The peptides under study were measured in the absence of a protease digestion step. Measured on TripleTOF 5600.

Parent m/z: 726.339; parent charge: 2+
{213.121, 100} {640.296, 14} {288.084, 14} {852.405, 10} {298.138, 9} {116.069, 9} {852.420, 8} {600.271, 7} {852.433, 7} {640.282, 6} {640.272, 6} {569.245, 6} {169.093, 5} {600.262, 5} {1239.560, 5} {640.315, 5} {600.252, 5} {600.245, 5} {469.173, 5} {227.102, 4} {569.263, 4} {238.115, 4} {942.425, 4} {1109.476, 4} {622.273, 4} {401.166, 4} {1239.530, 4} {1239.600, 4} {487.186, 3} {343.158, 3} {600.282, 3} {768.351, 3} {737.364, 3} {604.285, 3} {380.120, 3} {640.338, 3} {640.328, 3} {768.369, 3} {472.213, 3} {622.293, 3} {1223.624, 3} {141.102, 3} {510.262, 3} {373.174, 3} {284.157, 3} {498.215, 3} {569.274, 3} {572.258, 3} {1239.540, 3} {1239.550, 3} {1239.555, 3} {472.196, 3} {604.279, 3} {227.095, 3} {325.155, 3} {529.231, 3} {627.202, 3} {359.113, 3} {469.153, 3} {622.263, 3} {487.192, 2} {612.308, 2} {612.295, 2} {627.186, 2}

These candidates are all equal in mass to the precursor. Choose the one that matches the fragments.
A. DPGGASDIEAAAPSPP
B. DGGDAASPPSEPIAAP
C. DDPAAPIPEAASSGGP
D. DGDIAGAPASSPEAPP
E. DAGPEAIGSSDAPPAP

Option D: DGDIAGAPASSPEAPP. A count of matched b and y ions gives 5 for A, 2 for B, 1 for C, 13 for D and 2 for E.

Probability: 99%
Ions assigned:
116.069 → y1
213.121 → y2
284.157 → y3
510.262 → y5
852.405 → y9
288.084 → b3
401.166 → b4
472.196 → b5
529.231 → b6
600.262 → b7
768.351 → b9
942.425 → b11
1239.550 → b14
373.174 → a4
227.102 → int PE
298.138 → int PEA
343.158 → int PASS